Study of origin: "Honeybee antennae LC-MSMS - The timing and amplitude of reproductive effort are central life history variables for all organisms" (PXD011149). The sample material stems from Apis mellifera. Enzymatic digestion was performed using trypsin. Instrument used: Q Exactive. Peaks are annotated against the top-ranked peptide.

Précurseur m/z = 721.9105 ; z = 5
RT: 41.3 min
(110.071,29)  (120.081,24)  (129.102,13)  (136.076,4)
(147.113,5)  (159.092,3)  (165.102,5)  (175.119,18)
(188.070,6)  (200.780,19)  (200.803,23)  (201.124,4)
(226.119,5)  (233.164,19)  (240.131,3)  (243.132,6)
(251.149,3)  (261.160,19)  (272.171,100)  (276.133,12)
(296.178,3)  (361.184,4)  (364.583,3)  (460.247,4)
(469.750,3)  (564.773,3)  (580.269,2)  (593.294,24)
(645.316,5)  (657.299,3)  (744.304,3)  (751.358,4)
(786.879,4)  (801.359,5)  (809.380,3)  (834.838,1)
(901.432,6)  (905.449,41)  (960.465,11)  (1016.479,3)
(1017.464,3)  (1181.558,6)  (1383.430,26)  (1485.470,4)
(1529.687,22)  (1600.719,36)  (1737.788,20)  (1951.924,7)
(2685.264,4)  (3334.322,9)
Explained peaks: {"y2": 272.17, "b17": 1600.72, "imm H": 110.07, "b12²⁺": 593.29, "b16": 1529.69, "b18": 1737.79, "y1": 175.12, "b32": 3334.32, "b20": 1951.92, "b4²⁺": 243.13, "b21-NH3²⁺": 1016.48, "b11²⁺": 564.77, "b2-NH3": 296.18, "int(HI)": 251.15}
Putative IDs:
- RRGDEEAASGVGAGSEAHITPGDEDEEDHDEDPR (highly likely)
Formula: C142H217N47O64 | Backbone bonds with an ion: 9 of 33 | Stretches of unproven order: R1-D4, E5-V11, A13-E16, I19-T20, P21-D32